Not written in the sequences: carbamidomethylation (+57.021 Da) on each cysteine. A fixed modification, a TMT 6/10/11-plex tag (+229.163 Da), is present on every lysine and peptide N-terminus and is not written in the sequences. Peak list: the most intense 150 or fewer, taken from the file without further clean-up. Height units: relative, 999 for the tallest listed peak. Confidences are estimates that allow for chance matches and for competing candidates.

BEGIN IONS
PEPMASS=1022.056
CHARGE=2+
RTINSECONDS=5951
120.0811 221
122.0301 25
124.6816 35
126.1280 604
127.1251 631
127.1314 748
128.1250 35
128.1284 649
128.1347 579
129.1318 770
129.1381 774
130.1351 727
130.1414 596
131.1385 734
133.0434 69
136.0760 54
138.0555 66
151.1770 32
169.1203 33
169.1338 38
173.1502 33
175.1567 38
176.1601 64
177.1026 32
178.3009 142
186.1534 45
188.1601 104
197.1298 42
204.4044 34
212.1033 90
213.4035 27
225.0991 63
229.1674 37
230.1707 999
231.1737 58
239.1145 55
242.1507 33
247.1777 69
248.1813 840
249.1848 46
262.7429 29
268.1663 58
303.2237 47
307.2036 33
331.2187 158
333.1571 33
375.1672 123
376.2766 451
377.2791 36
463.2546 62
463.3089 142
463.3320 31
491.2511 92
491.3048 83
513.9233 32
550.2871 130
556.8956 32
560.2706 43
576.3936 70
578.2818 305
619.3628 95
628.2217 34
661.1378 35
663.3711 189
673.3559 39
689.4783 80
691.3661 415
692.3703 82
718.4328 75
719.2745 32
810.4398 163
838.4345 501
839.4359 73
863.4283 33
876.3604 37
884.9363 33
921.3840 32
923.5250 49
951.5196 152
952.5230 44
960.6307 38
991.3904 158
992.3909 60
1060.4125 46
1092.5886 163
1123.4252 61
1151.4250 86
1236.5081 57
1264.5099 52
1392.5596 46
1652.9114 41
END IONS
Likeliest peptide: TCSLFLPNYVQDK (confidence 0.99)
Modified residues: only the fixed ones
Theoretical neutral mass: 2042.0912 Da
Explained intensity: 77%
Bond coverage: 10 of 12
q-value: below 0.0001
Organism: Mus musculus
Observed mass: 2042.097 Da
Order not fixed by the main ion series: P7-Y9
Ion assignments:
  230.17 cleaved tag
  129.14 reporter
  129.13 reporter
  127.13 reporter
  131.14 reporter
  130.14 reporter
  128.13 reporter
  127.13 reporter
  126.13 reporter
  130.14 reporter
  128.13 reporter
  838.43 b5
  376.28 y1
  691.37 b4
  578.28 b3
  120.08 immonium F
  663.37 a4
  1092.59 y7
  810.44 a5
  331.22 b1
  951.52 b6
  550.29 a3
  375.17 PNY internal
  619.36 y3
  491.25 b2
  491.30 y2
  692.37 b4 isotope
  718.43 y4
  839.44 b5 isotope
  133.04 immonium C(cam)
  463.25 a2
  231.17 cleaved tag isotope
  136.08 immonium Y
  923.53 a6
  303.22 a1
  952.52 b6 isotope
  560.27 b3-H2O
  673.36 b4-H2O
  377.28 y1 isotope
  128.13 reporter

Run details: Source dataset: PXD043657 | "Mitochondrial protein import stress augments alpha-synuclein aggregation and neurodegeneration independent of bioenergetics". The specimen is from Mus musculus. Sample conditions: material: spinal cord, Triton X-100 insoluble fraction; extract: 0.5% Triton X-100 insoluble fraction. Digestion protease: trypsin. The instrument in this experiment was Orbitrap Fusion Lumos.